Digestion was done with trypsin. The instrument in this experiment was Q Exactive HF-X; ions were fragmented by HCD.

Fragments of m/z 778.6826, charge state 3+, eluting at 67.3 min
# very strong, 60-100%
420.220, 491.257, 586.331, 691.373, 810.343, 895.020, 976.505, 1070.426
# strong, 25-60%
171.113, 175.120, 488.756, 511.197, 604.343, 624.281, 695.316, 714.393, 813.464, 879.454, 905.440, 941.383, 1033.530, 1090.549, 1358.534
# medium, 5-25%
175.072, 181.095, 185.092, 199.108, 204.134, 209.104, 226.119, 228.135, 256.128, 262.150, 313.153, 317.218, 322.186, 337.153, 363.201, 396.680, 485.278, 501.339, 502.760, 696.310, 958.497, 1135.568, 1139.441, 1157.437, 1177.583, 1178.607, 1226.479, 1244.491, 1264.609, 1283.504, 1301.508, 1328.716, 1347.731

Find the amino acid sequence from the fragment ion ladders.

The 3+ precursor ion, m/z 778.6826, has neutral mass 2333.026 Da.

Reading the y ions from the C-terminus, with water plus a proton (19.018) as the start:
y1 175.120: +156.102 = R
y2 262.150: +87.030 = S
y3 363.201: +101.051 = T
y4 420.220: +57.019 = G
y5 491.257: +71.037 = A
y6 604.343: +113.086 = L/I
y7 691.373: +87.030 = S
y9 879.454: +188.081 = a gap that may be G + M, or S + T (this step gives no order)
y10 976.505: +97.051 = P
y11 1033.530: +57.025 = G
y12 1090.549: +57.019 = G
y13 1177.583: +87.034 = S
y14 1264.609: +87.026 = S
End of the y ladder to MH+: 1069.42 = a stretch that the mass alone does not identify

b ladder from the N-terminus, baseline proton = 1.007:
b(n) 511.197: +510.190 = a stretch that the mass alone does not identify
b(n) 624.281: +113.084 = L/I
b(n) 695.316: +71.035 = A
b(n) 810.343: +115.027 = D
b(n) 941.383: +131.040 = M
b(n) 1070.426: +129.043 = E
b(n) 1244.491: +174.065 = a gap that may be A + C, or S + S (this step gives no order)
b(n) 1301.508: +57.017 = G
b(n) 1358.534: +57.026 = G

Partial sequence: <gap 510.190>LADMESSGGP<gap 188.081>SLAGTSR. L stands for leucine or isoleucine, which have the same mass.

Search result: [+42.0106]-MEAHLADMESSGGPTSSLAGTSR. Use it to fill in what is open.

- [+42.0106]-MEAH: calculated 510.190, observed 510.190
- TS: calculated 188.080, observed 188.081
The whole peptide comes to 2333.026 Da, against 2333.026 measured.

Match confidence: 99%
Assignments: int PT-CO 171.113, int SS 175.072, y1+ 175.120, int PT-H2O 181.095, int PT 199.108, int AH 209.104, int GPT 256.128, y2+ 262.150, int GGPT 313.153, int AHL 322.186, y3+ 363.201, y4+ 420.220, y10++ 488.756, y5+ 491.257, b4+ 511.197, y6-H2O+ 586.331, y6+ 604.343, b5+ 624.281, y7+ 691.373, b6+ 695.316, b7+ 810.343, y9+ 879.454, b8+ 941.383, y10-H2O+ 958.497, y10+ 976.505, y11+ 1033.530, b9+ 1070.426, y12+ 1090.549, b10-H2O+ 1139.441, y13+ 1177.583, b11-H2O+ 1226.479, b11+ 1244.491, y14+ 1264.609, b12-H2O+ 1283.504, b12+ 1301.508, b13+ 1358.534